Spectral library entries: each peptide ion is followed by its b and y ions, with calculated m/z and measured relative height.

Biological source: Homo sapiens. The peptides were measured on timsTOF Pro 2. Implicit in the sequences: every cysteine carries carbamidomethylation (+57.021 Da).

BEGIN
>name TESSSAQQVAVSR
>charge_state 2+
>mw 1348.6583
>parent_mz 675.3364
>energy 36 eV
peak_mz  Relative  Ion
231.098  57  b2
262.151  57  y2
318.130  35  b3
361.219  92  y3
432.257  61  y4
492.194  24  b5
531.325  68  y5
563.231  100  b6
659.383  32  y6
787.442  25  y7
858.479  41  y8
918.416  28  b9
945.511  34  y9
1032.543  39  y10
1119.575  44  y11
END

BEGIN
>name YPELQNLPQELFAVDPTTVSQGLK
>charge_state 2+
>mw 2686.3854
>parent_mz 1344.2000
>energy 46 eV
peak_mz  Relative  Ion
532.309  89  y5
631.309  32  b5
858.436  100  b7
930.525  39  y9
1475.810  32  y14
1642.848  90  b14
END

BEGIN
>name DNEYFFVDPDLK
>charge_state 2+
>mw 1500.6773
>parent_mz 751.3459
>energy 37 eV
peak_mz  Relative  Ion
359.120  51  b3
472.277  55  y4
522.183  38  b4
587.304  61  y5
669.251  74  b5
686.372  49  y6
833.440  100  y7
980.509  24  y8
1143.572  15  y9
1272.615  46  y10
END

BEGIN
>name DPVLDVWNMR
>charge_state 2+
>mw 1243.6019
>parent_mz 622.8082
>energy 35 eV
peak_mz  Relative  Ion
213.087  43  b2
306.159  31  y2
312.155  71  b3
420.202  31  y3
425.239  47  b4
540.266  24  b5
606.282  64  y4
639.335  17  b6
705.350  67  y5
820.377  79  y6
825.414  16  b7
933.461  100  y7
1032.530  57  y8
1129.582  8  y9
END

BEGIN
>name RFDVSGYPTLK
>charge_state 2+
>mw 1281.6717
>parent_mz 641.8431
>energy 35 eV
peak_mz  Relative  Ion
260.197  38  y2
304.177  3  b2
361.245  20  y3
419.204  25  b3
458.297  43  y4
518.272  19  b4
605.304  17  b5
621.361  5  y5
662.326  60  b6
678.382  16  y6
765.414  15  y7
825.389  100  b7
864.483  17  y8
979.509  17  y9
1023.489  15  b9
1126.578  9  y10
1136.573  22  b10
END

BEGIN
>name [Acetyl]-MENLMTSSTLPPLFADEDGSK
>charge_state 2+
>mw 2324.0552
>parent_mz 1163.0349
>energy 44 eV
peak_mz  Relative  Ion
406.193  77  y4
417.144  25  b3
530.228  69  b4
535.236  56  y5
650.263  56  y6
661.268  100  b5
721.300  70  y7
762.316  85  b6
849.348  46  b7
868.368  68  y8
936.380  22  b8
1037.428  74  b9
1078.505  27  y10
1175.558  73  y11
END